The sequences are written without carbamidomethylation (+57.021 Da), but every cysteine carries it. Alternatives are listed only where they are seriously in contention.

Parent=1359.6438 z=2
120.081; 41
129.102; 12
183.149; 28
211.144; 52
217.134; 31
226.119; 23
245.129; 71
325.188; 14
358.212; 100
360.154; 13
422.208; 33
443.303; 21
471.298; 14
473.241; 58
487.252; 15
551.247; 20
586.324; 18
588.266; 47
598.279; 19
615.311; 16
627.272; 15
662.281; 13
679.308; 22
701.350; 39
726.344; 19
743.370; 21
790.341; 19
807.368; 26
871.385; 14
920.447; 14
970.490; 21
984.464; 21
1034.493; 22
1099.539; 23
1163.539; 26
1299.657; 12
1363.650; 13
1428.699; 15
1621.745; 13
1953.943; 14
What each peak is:
- 120.081: imm(F)
- 129.102: y1-H2O
- 183.149: a2
- 211.144: b2
- 217.134: int PF-CO
- 245.129: int PF
- 358.212: b3
- 422.208: y3
- 443.303: a4
- 471.298: b4
- 473.241: int PFID
- 487.252: y4-CH4SO
- 551.247: y4
- 586.324: b5
- 588.266: int PFIDD
- 615.311: y5-CH4SO
- 662.281: y5-NH3
- 679.308: y5
- 701.350: b6
- 743.370: y6-CH4SO
- 790.341: y6-NH3
- 807.368: y6
- 920.447: y7
- 970.490: y8-CH4SO
- 984.464: b9
- 1034.493: y8
- 1099.539: y9-CH4SO
- 1163.539: y9
- 1299.657: y11-CH4SO
- 1363.650: y11
- 1428.699: y12-CH4SO
- 1621.745: y13
- 1953.943: y17-CH4SO
Leading candidate: IPFIDDGPELEESIENIQQEM(ox)QK
How sure: confident
Formula: C117H184N28O44S | Calculated mass: 2717.2742 Da | Mass error: -0.4 ppm | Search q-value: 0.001

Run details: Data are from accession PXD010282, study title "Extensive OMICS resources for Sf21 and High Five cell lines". Organisms in this study: Spodoptera frugiperda and Trichoplusia ni. Conditions of this sample: strain: Sf21; material: cells; extract: tryptic peptides, high pH reversed-phase prefractionated; method: MaxQuant Andromeda peak list, HCD FTMS. Cleaved with trypsin. Processing: isotope clusters collapsed and converted to charge 1; other peaks left as measured.